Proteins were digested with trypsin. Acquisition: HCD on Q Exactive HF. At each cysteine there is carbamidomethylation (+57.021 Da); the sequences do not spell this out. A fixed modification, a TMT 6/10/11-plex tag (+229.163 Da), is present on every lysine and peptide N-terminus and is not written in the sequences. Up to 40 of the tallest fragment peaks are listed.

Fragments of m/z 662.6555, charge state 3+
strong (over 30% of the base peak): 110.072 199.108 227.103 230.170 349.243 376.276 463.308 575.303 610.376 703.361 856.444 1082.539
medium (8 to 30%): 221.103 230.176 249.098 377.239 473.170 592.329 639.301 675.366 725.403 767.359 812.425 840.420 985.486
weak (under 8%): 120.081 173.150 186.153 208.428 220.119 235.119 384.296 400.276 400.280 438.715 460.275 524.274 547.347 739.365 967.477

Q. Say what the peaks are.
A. 376.276 y_1 +K, 463.308 y_2 +S, 610.376 y_3 +F, 725.403 y_4 +D, 856.444 y_5 +M, 985.486 y_6 +E, 1082.539 y_7 +P, 377.239 b_1 +F, 524.274 b_2 +M(+15.99), 639.301 b_3 +D, 767.359 b_4 +Q, 967.477 y_6-18, 460.275 b_2-64, 575.303 b_3-64, 703.361 b_4-64, 840.420 b_5-64, 349.243 a_1, 739.365 a_4, 199.108 internal PE-28, 227.103 internal PE, 235.119 internal HP, 473.170 internal PEMD, 110.072 Imm-H, 120.081 Imm-F, 230.170 tag ion

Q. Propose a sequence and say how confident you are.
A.
1. FM(+15.99)DQHPEMDFSK: firm